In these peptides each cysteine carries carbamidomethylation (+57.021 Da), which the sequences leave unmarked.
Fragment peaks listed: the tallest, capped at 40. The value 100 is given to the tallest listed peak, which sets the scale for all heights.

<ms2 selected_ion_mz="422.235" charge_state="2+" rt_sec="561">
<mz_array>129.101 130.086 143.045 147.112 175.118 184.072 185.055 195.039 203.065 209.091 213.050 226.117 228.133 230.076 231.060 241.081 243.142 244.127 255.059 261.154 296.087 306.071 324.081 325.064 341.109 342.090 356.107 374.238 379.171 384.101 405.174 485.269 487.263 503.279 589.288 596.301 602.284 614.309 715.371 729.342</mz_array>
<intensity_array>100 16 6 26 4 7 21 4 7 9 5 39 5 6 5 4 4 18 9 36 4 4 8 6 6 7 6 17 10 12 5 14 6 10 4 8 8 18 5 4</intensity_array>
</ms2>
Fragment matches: 175.12 is y1+ +R | 487.26 is y4+ +SPQ | 602.28 is y5+ +D | 715.37 is y6+ +I
Likeliest peptide: KIDSPQR
Assignment confidence: strong
Modified residues: none; Chemical formula: C35H62N12O12; Monoisotopic mass: 842.4610 Da; Bond coverage: 4 of 6; From protein: Inactive serine/threonine-protein kinase TEX14 (TEX14, Q8IWB6); Order not shown by the fragments: S4-Q6

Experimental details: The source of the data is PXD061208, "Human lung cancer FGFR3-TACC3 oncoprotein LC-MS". The sample is from Homo sapiens. Recorded for this sample: strain: A549; material: cell lysate immunoprecipitate; extract: anti-FLAG immunoprecipitation. Proteolysis: trypsin. Precursors were fragmented using HCD; instrument: Orbitrap Exploris 480.